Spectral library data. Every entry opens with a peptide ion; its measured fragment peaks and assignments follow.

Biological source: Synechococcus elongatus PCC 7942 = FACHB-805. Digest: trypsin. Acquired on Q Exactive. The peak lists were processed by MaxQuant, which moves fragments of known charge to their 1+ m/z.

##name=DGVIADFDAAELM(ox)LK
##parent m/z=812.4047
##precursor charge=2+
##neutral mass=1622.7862
120.081 -> 0.191 "imm F"
123.080 -> 0.037
123.989 -> 0.052
129.102 -> 0.076 "y1-H2O"
130.086 -> 0.035 "y1-NH3"
133.060 -> 0.023
134.993 -> 0.210
135.080 -> 0.109
136.075 -> 0.189
141.102 -> 0.021
147.112 -> 0.056 "y1"
157.134 -> 0.027 "int(IA-CO)"
158.094 -> 0.041
163.112 -> 0.290
168.268 -> 0.026
173.056 -> 0.125 "b2"
175.119 -> 0.107
178.053 -> 0.045
185.129 -> 0.047 "int(IA)"
199.181 -> 0.034
201.087 -> 0.026 "int(AE)"
201.124 -> 0.026
210.025 -> 0.642
211.010 -> 0.246
212.023 -> 0.032
227.102 -> 0.063
244.129 -> 0.222 "a3"
272.124 -> 1.000 "b3"
300.154 -> 0.089 "int(IAD)"
304.330 -> 0.033
321.128 -> 0.033
343.159 -> 0.035
382.135 -> 0.036
385.209 -> 0.067 "b4"
407.233 -> 0.047 "y3"
410.019 -> 0.098
426.011 -> 0.059
449.167 -> 0.037 "int(ADFD)"
489.254 -> 0.033
520.317 -> 0.073 "y4"
668.399 -> 0.077
720.399 -> 0.088 "y6"
906.451 -> 0.078 "y8"
989.520 -> 0.046
1008.615 -> 0.074
1053.517 -> 0.070 "y9"
1088.537 -> 0.046
1104.578 -> 0.057
1168.563 -> 0.084 "y10"
1175.590 -> 0.118 "y11-CH4SO"
1176.612 -> 0.069
1239.601 -> 0.169 "y11"
Estimated confidence: very likely, 90%

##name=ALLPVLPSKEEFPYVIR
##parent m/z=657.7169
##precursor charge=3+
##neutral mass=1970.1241
110.071 -> 0.031
120.081 -> 0.109 "imm F"
129.102 -> 0.170
136.076 -> 0.190 "imm Y"
146.060 -> 0.032
157.097 -> 0.029 "int(PS-CO)"
157.134 -> 0.658 "a2"
163.112 -> 0.038
169.086 -> 0.025
169.133 -> 0.669 "int(PV-CO)"
174.055 -> 0.026
175.119 -> 0.175 "y1"
183.149 -> 0.070 "int(LP-CO)"
185.093 -> 0.060 "int(PS)"
185.128 -> 0.803 "b2"
197.129 -> 1.000 "int(PV)"
199.109 -> 0.023
199.181 -> 0.028
210.025 -> 0.040
211.144 -> 0.113 "int(LP)"
213.160 -> 0.023 "int(VL)"
216.134 -> 0.065 "int(SK)"
227.102 -> 0.031
228.134 -> 0.021
230.114 -> 0.021
233.128 -> 0.026 "int(PY-CO)"
240.134 -> 0.023
253.191 -> 0.054
261.122 -> 0.027 "int(PY)"
271.177 -> 0.021 "y2-NH3"
288.203 -> 0.039 "y2"
298.212 -> 0.085 "b3"
310.212 -> 0.356 "int(LPV)"
313.187 -> 0.180 "int(PSK)"
324.197 -> 0.021 "y5²⁺"
341.155 -> 0.021
360.192 -> 0.021 "int(PYV)"
369.141 -> 0.021
387.271 -> 0.056 "y3"
423.298 -> 0.022 "int(LLPV)"
426.272 -> 0.026 "int(LPSK)"
442.230 -> 0.060 "int(PSKE)"
451.267 -> 0.051
550.335 -> 0.084 "y4"
571.274 -> 0.051 "int(PSKEE)"
647.387 -> 0.509 "y5"
677.362 -> 0.230
690.338 -> 0.023
718.342 -> 0.078 "int(PSKEEF)"
794.456 -> 0.215 "y6"
830.380 -> 0.023
831.416 -> 0.022
837.466 -> 0.027 "y14²⁺"
847.467 -> 0.032
848.394 -> 0.035
923.498 -> 0.161 "y7"
961.470 -> 0.056
1052.540 -> 0.250 "y8"
1180.634 -> 0.036 "y9"
1181.585 -> 0.030
1267.664 -> 0.089 "y10"
1364.721 -> 0.835 "y11"
1477.802 -> 0.085 "y12"
1674.907 -> 0.061
Estimated confidence: near certain, 99%

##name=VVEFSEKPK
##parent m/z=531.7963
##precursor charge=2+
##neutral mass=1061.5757
110.071 -> 0.015
112.087 -> 0.023
120.081 -> 0.054 "imm F"
128.070 -> 0.017
129.102 -> 0.416 "y1-H2O"
130.086 -> 0.031 "y1-NH3"
136.076 -> 0.017
147.113 -> 0.047 "y1"
157.108 -> 0.017
158.092 -> 0.016
171.149 -> 1.000 "a2"
173.129 -> 0.027
175.119 -> 0.086
181.061 -> 0.027
189.087 -> 0.018 "int(SE-CO)"
199.072 -> 0.062 "int(SE-H2O)"
199.144 -> 0.414 "b2"
201.123 -> 0.083 "int(VE-CO)"
209.056 -> 0.019
210.025 -> 0.016
217.081 -> 0.047 "int(SE)"
226.083 -> 0.116
226.155 -> 0.044 "y2-H2O"
229.118 -> 0.083 "int(VE)"
231.113 -> 0.036
240.134 -> 0.107 "int(EK-H2O)"
244.093 -> 0.165
244.165 -> 0.144 "y2"
249.122 -> 0.057 "int(EF-CO)"
258.146 -> 0.041 "int(EK)"
277.118 -> 0.035 "int(EF)"
288.204 -> 0.067
293.033 -> 0.076
297.155 -> 0.053
325.150 -> 0.071
327.166 -> 0.025 "int(SEK-H2O)"
328.186 -> 0.069 "b3"
343.162 -> 0.044
345.176 -> 0.044 "int(SEK)"
346.139 -> 0.078 "int(EFS-H2O)"
364.149 -> 0.033 "int(EFS)"
372.260 -> 0.089 "y3"
376.191 -> 0.018
379.198 -> 0.036
457.176 -> 0.019
457.252 -> 0.032
475.183 -> 0.032
482.245 -> 0.028
492.244 -> 0.023 "int(FSEK)"
493.195 -> 0.046 "int(EFSE)"
501.302 -> 0.021 "y4"
521.249 -> 0.049
558.299 -> 0.143
588.336 -> 0.142 "y5"
622.298 -> 0.157
657.367 -> 0.110
721.368 -> 0.089
735.402 -> 0.239 "y6"
756.438 -> 0.026
820.441 -> 0.016
846.439 -> 0.074 "y7-H2O"
864.446 -> 0.460 "y7"
905.360 -> 0.016
963.510 -> 0.065 "y8"
Estimated confidence: near certain, 99%

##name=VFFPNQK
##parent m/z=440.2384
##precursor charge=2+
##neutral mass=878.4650
120.081 -> 1.000 "imm F"
123.042 -> 0.020
123.080 -> 0.055
129.102 -> 0.040 "y1-H2O"
136.075 -> 0.015
139.073 -> 0.020
147.113 -> 0.032 "y1"
161.001 -> 0.035
168.113 -> 0.032
169.097 -> 0.038
175.118 -> 0.052
181.084 -> 0.015
185.128 -> 0.016
193.083 -> 0.051
211.009 -> 0.183
211.094 -> 0.014
212.103 -> 0.080 "int(PN)"
217.134 -> 0.024 "int(FP-CO)"
219.149 -> 0.530 "a2"
224.878 -> 0.034
225.074 -> 0.017
225.110 -> 0.046
226.874 -> 0.099
227.125 -> 0.030
228.869 -> 0.023
230.885 -> 0.065
237.109 -> 0.031
238.029 -> 0.030
239.089 -> 0.108
240.135 -> 0.035
243.107 -> 0.013 "int(NQ)"
244.039 -> 0.019
244.884 -> 0.053
245.129 -> 0.017 "int(FP)"
246.880 -> 0.087
247.144 -> 0.175 "b2"
249.887 -> 0.013
253.104 -> 0.070
258.144 -> 0.076 "y2-NH3"
267.149 -> 0.054
269.895 -> 0.439
275.171 -> 0.073 "y2"
322.855 -> 0.175
340.160 -> 0.075 "int(PNQ)"
340.865 -> 0.139
345.871 -> 0.297
355.161 -> 0.018
359.173 -> 0.015 "int(FPN)"
372.187 -> 0.039 "y3-NH3"
376.201 -> 0.025 "b3-H2O"
377.178 -> 0.018
389.213 -> 0.061 "y3"
468.258 -> 0.014 "y4-H2O"
469.242 -> 0.030 "y4-NH3"
486.268 -> 0.424 "y4"
506.262 -> 0.013
615.322 -> 0.024
616.309 -> 0.020 "y5-NH3"
617.336 -> 0.060
633.335 -> 0.241 "y5"
705.399 -> 0.014
748.386 -> 0.020
780.409 -> 0.031 "y6"
856.520 -> 0.076
Estimated confidence: near certain, 99%